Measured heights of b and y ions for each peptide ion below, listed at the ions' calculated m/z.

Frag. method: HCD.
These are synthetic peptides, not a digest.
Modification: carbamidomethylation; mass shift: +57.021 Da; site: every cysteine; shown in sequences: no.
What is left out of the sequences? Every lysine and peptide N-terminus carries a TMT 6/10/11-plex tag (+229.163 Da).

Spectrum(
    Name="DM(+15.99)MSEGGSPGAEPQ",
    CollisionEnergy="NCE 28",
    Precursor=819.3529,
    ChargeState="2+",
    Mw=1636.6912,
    peaks=[
    (147.076, 12, "y1"),
    (244.129, 100, "y2"),
    (345.197, 2, "b1"),
    (373.172, 4, "y3"),
    (598.283, 16, "y6"),
    (623.273, 1, "b3"),
    (839.348, 4, "b5"),
    (953.391, 3, "b7"),
    (1040.423, 26, "b8"),
    (1265.534, 8, "b11"),
    (1394.577, 41, "b12")
]
)

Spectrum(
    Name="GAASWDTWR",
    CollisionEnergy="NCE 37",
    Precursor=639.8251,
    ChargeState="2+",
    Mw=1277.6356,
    peaks=[
    (175.119, 60, "y1"),
    (287.192, 12, "b1"),
    (358.229, 19, "b2"),
    (361.198, 14, "y2"),
    (429.266, 24, "b3"),
    (462.246, 100, "y3"),
    (516.298, 35, "b4"),
    (577.273, 4, "y4"),
    (702.377, 11, "b5"),
    (763.352, 4, "y5"),
    (817.404, 93, "b6"),
    (850.384, 5, "y6"),
    (918.452, 24, "b7"),
    (921.421, 9, "y7"),
    (992.458, 5, "y8")
]
)

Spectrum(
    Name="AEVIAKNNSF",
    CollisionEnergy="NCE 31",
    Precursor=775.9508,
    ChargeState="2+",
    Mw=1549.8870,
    peaks=[
    (301.207, 39, "b1"),
    (430.250, 85, "b2"),
    (529.318, 87, "b3"),
    (535.852, 51, "b6(2+)"),
    (592.874, 43, "b7(2+)"),
    (642.402, 83, "b4"),
    (649.895, 96, "b8(2+)"),
    (693.411, 80, "b9(2+)"),
    (713.440, 51, "b5"),
    (838.462, 48, "y5"),
    (909.499, 100, "y6"),
    (1022.583, 72, "y7"),
    (1121.652, 52, "y8"),
    (1250.694, 54, "y9")
]
)

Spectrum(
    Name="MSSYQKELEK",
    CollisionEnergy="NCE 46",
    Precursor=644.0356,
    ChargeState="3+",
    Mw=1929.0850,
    peaks=[
    (361.211, 70, "b1"),
    (376.276, 100, "y1"),
    (448.243, 63, "b2"),
    (505.318, 51, "y2"),
    (535.275, 80, "b3"),
    (592.331, 12, "b6(2+)"),
    (618.402, 51, "y3"),
    (656.852, 24, "b7(2+)"),
    (698.338, 42, "b4"),
    (747.445, 41, "y4"),
    (826.397, 55, "b5")
]
)

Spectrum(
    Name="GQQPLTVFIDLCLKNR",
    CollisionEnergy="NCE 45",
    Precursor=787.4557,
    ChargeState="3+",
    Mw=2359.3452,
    peaks=[
    (175.119, 17, "y1"),
    (287.192, 22, "b1"),
    (289.162, 4, "y2"),
    (380.256, 1, "y4(2+)"),
    (415.250, 47, "b2"),
    (460.271, 2, "y5(2+)"),
    (516.813, 12, "y6(2+)"),
    (543.309, 100, "b3"),
    (640.362, 5, "b4"),
    (646.420, 3, "y3"),
    (704.403, 2, "y9(2+)"),
    (753.446, 15, "b5"),
    (759.504, 5, "y4"),
    (804.461, 1, "y11(2+)"),
    (854.493, 17, "b6"),
    (909.529, 2, "y13(2+)"),
    (919.534, 7, "y5"),
    (953.562, 7, "b7"),
    (973.558, 3, "y14(2+)"),
    (1032.619, 20, "y6"),
    (1100.630, 3, "b8"),
    (1147.646, 9, "y7"),
    (1260.730, 6, "y8"),
    (1328.741, 2, "b10"),
    (1407.798, 6, "y9"),
    (1506.866, 3, "y10"),
    (1607.914, 2, "y11"),
    (1818.051, 1, "y13")
]
)

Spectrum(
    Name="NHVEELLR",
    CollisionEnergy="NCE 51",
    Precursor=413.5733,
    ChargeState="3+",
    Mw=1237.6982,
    peaks=[
    (175.119, 33, "y1"),
    (241.140, 3, "b2(2+)"),
    (288.203, 6, "y2"),
    (344.213, 100, "b1"),
    (401.287, 5, "y3"),
    (481.272, 16, "b2"),
    (530.330, 3, "y4"),
    (659.372, 2, "y5")
]
)

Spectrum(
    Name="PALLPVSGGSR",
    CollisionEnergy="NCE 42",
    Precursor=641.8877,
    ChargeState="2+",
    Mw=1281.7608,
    peaks=[
    (175.119, 39, "y1"),
    (262.151, 3, "y2"),
    (319.172, 5, "y3"),
    (327.223, 6, "b1"),
    (376.194, 11, "y4"),
    (398.260, 88, "b2"),
    (463.226, 11, "y5"),
    (511.344, 100, "b3"),
    (562.294, 3, "y6"),
    (624.428, 79, "b4"),
    (659.347, 59, "y7"),
    (721.481, 4, "b5"),
    (772.431, 20, "y8"),
    (820.549, 4, "b6"),
    (885.515, 12, "y9"),
    (956.552, 11, "y10")
]
)

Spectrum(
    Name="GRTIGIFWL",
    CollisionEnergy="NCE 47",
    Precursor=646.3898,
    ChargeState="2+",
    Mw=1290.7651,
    peaks=[
    (132.102, 9, "y1"),
    (287.192, 15, "b1"),
    (318.181, 22, "y2"),
    (329.216, 9, "b4(2+)"),
    (357.727, 100, "b5(2+)"),
    (414.269, 31, "b6(2+)"),
    (443.293, 24, "b2"),
    (487.803, 9, "b7(2+)"),
    (544.340, 7, "b3"),
    (657.424, 6, "b4"),
    (714.446, 81, "b5"),
    (827.530, 31, "b6"),
    (974.598, 9, "b7")
]
)

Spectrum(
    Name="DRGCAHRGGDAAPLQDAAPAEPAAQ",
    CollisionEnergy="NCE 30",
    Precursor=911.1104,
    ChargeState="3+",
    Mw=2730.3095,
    peaks=[
    (147.076, 17, "y1"),
    (218.114, 24, "y2"),
    (345.197, 12, "b1"),
    (386.203, 58, "y4"),
    (395.197, 6, "b5(2+)"),
    (515.246, 3, "y5"),
    (656.312, 35, "b10(2+)"),
    (683.336, 20, "y7"),
    (727.349, 15, "b12(2+)"),
    (754.373, 3, "y8"),
    (832.418, 8, "b14(2+)"),
    (896.447, 12, "b15(2+)"),
    (953.961, 58, "b16(2+)"),
    (989.479, 22, "b17(2+)"),
    (1024.998, 100, "b18(2+)"),
    (1109.043, 15, "b20(2+)"),
    (1173.564, 75, "b21(2+)"),
    (1257.609, 9, "b23(2+)"),
    (1293.127, 5, "b24(2+)"),
    (1311.617, 4, "b10")
]
)

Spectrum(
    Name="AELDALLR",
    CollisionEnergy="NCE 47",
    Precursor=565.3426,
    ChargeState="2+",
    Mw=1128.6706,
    peaks=[
    (175.119, 79, "y1"),
    (288.203, 8, "y2"),
    (301.207, 17, "b1"),
    (401.287, 4, "y3"),
    (430.250, 30, "b2"),
    (472.324, 59, "y4"),
    (543.334, 12, "b3"),
    (587.351, 4, "y5"),
    (658.361, 100, "b4"),
    (700.435, 7, "y6"),
    (729.398, 41, "b5"),
    (829.478, 3, "y7"),
    (842.482, 5, "b6")
]
)

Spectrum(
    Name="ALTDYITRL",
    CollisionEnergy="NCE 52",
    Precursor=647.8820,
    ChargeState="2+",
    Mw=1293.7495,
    peaks=[
    (132.102, 2, "y1"),
    (288.203, 9, "y2"),
    (301.207, 77, "b1"),
    (389.251, 10, "y3"),
    (414.291, 28, "b2"),
    (502.335, 2, "y4"),
    (515.339, 12, "b3"),
    (630.366, 100, "b4"),
    (665.398, 7, "y5"),
    (793.429, 6, "b5"),
    (881.473, 1, "y7")
]
)

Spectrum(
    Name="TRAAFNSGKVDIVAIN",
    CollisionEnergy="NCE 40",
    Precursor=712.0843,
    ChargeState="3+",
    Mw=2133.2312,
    peaks=[
    (133.061, 27, "y1"),
    (244.163, 2, "b2(2+)"),
    (246.145, 8, "y2"),
    (445.756, 4, "b6(2+)"),
    (489.272, 2, "b7(2+)"),
    (629.393, 4, "b4"),
    (696.412, 8, "b9(2+)"),
    (745.946, 4, "b10(2+)"),
    (803.459, 100, "b11(2+)"),
    (860.001, 18, "b12(2+)"),
    (909.536, 12, "b13(2+)"),
    (945.054, 4, "b14(2+)")
]
)